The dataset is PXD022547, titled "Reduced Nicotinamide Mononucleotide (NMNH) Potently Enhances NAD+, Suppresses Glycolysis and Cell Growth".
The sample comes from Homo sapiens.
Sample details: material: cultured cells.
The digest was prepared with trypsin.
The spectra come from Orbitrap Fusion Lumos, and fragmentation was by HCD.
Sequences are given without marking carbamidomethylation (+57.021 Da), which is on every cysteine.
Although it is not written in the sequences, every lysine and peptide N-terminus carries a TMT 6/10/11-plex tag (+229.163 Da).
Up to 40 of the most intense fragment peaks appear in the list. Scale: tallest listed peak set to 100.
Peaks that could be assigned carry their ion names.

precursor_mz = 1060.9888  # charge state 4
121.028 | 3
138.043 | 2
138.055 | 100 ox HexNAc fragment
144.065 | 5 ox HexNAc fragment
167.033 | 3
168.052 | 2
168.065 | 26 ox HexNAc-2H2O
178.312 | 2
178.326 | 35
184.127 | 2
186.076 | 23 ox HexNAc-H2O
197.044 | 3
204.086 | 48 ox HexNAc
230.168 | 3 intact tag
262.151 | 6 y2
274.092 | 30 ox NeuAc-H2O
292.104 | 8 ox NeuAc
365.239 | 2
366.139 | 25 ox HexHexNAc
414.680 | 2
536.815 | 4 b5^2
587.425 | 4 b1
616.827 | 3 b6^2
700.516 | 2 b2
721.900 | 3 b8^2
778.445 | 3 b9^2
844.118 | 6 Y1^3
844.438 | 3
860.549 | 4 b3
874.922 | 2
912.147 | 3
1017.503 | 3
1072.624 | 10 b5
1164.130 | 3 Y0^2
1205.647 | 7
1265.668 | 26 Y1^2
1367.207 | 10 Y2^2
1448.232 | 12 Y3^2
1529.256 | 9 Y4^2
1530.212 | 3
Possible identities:
1. KLCPDCPLLAPLN[+1913.6770]DSR	90%
Formula: C168[13C]8H292N30[15N]2O82S2; Precursor mass error: -1.2 ppm; Cleavages seen: 8 of 15; From protein: Alpha-2-HS-glycoprotein (AHSG, P12763); Species: Bos taurus; Residues whose order the peaks leave open: P4-D5, P7-L8, A10-D14, S15-R16